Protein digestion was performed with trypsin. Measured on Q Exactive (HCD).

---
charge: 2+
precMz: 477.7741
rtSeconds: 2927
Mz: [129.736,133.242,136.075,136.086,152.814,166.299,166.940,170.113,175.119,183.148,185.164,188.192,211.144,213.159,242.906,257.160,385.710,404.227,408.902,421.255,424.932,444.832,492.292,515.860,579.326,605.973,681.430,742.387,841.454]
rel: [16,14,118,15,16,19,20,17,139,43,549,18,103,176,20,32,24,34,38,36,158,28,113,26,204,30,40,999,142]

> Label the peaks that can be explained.
y1 = 175.119, y3 = 421.255, y4 = 492.292, y5 = 579.326, y6 = 742.387, y7 = 841.454, b2 = 213.159, y2-NH3 = 257.160, y3-NH3 = 404.227, a2 = 185.164, Imm-Y = 136.075

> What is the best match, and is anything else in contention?
IVYSAFVR
Conf.: almost certain, 99%
Not ruled out: n/a